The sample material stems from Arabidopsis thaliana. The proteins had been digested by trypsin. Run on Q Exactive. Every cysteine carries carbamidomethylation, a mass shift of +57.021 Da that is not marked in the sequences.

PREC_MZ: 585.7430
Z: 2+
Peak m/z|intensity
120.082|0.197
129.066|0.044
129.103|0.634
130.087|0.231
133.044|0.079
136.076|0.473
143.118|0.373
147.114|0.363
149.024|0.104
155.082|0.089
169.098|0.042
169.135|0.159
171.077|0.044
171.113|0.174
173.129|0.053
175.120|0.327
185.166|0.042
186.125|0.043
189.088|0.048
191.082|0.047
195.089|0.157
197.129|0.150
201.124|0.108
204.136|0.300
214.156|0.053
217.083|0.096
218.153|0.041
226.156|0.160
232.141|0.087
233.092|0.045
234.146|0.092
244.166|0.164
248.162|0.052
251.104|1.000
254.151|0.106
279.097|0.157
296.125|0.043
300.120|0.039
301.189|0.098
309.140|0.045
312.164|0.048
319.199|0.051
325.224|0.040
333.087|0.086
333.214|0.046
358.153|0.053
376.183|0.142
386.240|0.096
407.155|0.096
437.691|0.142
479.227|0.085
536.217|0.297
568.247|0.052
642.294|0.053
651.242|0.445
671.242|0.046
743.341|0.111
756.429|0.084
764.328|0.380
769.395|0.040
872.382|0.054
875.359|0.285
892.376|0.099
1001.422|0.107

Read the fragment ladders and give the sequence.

The precursor ion at m/z 585.7430 carries charge 2+, so its neutral mass is 1169.471 Da.

In the y series, reading runs from the C-terminus and begins at water plus a proton (19.018):
y1 147.114: +128.096 = K
y2 204.136: +57.022 = G
y4 376.183: +172.047 = a gap that could be D + G
y5 536.217: +160.034 = C(+57.02)
y6 651.242: +115.025 = D
y7 764.328: +113.086 = L/I
y8 892.376: +128.048 = Q
From the final y ion to the whole peptide (MH+): 278.10 = a gap that could be D + Y, or F + M

With a proton (1.007) as the starting point, the b ladder from the N-terminus reads:
b2 279.097: +278.090 = a gap that could be D + Y, or F + M, or M + M(+15.99)
b3 407.155: +128.058 = Q

These steps get as far as (278.090 Da)QLDC(172.047 Da)GK, leaving the gaps open. Any L could be I.

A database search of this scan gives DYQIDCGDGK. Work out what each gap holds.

278.090 Da is DY, whose residues add up to 278.090.
172.047 Da is GD, whose residues add up to 172.048.
Peptide mass: 1169.466 Da (calculated).

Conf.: secure
Ions assigned: {"129.103": "y1-H2O", "130.087": "y1-NH3", "133.044": "imm(C(cam))", "136.076": "imm(Y)", "147.114": "y1", "186.125": "y2-H2O", "204.136": "y2", "251.104": "a2", "279.097": "b2", "333.087": "int(DCG)", "376.183": "y4", "407.155": "b3", "437.691": "y8-H2O^2", "536.217": "y5", "651.242": "y6", "764.328": "y7", "875.359": "y8-NH3", "892.376": "y8"}